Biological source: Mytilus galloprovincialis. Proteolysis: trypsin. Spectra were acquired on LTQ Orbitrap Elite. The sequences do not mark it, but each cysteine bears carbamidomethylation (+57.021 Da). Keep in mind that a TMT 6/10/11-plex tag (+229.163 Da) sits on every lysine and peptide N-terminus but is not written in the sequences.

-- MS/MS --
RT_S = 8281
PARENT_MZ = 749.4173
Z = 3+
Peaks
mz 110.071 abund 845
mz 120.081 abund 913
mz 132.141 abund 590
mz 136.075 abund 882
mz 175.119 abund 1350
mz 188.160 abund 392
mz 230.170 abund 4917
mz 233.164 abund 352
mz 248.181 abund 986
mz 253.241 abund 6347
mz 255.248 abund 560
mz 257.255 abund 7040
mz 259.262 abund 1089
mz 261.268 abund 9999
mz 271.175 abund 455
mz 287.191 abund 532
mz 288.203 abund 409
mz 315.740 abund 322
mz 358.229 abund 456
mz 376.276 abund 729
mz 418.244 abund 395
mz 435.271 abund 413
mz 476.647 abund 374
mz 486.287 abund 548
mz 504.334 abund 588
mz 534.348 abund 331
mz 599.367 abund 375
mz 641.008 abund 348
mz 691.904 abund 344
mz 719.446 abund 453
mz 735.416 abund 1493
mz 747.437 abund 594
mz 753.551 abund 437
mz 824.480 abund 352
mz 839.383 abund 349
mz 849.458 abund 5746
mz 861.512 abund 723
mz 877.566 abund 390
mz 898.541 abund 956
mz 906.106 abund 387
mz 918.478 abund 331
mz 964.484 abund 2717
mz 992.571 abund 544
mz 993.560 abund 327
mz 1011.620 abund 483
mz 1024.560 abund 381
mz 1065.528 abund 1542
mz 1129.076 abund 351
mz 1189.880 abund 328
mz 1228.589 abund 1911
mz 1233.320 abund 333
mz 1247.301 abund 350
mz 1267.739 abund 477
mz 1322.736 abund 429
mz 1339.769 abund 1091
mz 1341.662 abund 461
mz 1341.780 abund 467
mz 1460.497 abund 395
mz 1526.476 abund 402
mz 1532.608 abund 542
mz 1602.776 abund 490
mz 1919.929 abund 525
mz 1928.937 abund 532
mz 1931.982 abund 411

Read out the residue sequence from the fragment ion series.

The precursor appears at m/z 749.4173 with charge 3+; its neutral mass is 2245.230 Da.

y-ion ladder, read starting at the C-terminus, from H2O plus a proton (19.018):
y1 175.119: +156.101 = R
y2 288.203: +113.084 = L/I
y3 435.271: +147.068 = F
y4 534.348: +99.077 = V
y6 735.416: +201.068 = a mass that would fit N + S
y7 849.458: +114.042 = N
y8 964.484: +115.026 = maybe D
y9 1065.528: +101.044 = T
y10 1228.589: +163.061 = Y
y11 1341.662: +113.073 = L/I
y13 1602.776: +261.114 = a mass that would fit F + N
MH+ exceeds the last y ion by 643.46, corresponding to a mass that would fit G + K(+229.16), after taking off the terminal +229.16

These singly charged ions give only part of the sequence: {643.46}{261.114}LYT{115.026}N{201.068}VFLR. Any L could be I.

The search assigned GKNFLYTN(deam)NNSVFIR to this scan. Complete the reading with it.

(tmt)-GK(tmt) weighs 643.442, for the gap of 643.46.
NF weighs 261.111, for the gap of 261.114.
N(deam) weighs 115.027, for the gap of 115.026.
NS weighs 201.075, for the gap of 201.068.
Its calculated mass is 2245.226 Da, and the precursor gives 2245.230.

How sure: almost certain, 98%
Fragment matches: 120.081: Imm-F; 136.075: Imm-Y; 175.119: y1; 230.170: whole tag; 271.175: y2-NH3; 287.191: b1; 288.203: y2; 418.244: y3-NH3; 435.271: y3; 534.348: y4; 735.416: y6; 849.458: y7; 964.484: y8; 1065.528: y9; 1228.589: y10; 1341.662: y11; 1602.776: y13